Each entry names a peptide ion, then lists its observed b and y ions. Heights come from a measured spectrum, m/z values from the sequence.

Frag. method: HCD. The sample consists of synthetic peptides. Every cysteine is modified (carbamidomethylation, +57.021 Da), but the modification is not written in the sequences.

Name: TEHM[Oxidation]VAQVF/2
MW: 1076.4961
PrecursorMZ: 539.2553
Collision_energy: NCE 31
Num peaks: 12
166.086 85 y1
265.155 27 y2
307.634 4 b5++
343.152 15 b6++
368.156 20 b3
407.182 17 b7++
456.716 3 b8++
515.192 36 b4
614.260 62 b5
685.297 72 b6
813.356 100 b7
912.424 11 b8

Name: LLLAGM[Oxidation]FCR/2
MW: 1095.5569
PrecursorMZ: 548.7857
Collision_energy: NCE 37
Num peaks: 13
175.119 13 y1
227.175 100 b2
315.130 3 y4++
335.150 6 y2
340.259 9 b3
343.641 1 y5++
379.160 3 y6++
482.218 15 y3
629.253 4 y4
686.275 46 y5
757.312 57 y6
870.396 35 y7
983.480 4 y8

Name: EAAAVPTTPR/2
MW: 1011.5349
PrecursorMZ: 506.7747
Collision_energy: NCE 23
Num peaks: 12
175.119 1 y1
201.087 3 b2
272.124 4 b3
272.172 2 y2
286.164 5 y5++
335.698 1 y6++
343.161 14 b4
442.230 17 b5
571.320 100 y5
670.388 9 y6
741.425 7 y7
812.462 7 y8

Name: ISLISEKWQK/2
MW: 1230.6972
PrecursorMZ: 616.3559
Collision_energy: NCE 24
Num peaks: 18
147.113 20 y1
201.123 21 b2
275.171 7 y2
314.207 28 b3
403.214 2 y6++
427.292 14 b4
459.756 12 y7++
461.251 19 y3
516.298 73 y8++
543.303 4 b9++
559.814 86 y9++
718.388 11 y5
805.420 100 y6
918.504 53 y7
957.540 9 b8
1031.588 23 y8
1085.599 16 b9
1118.620 10 y9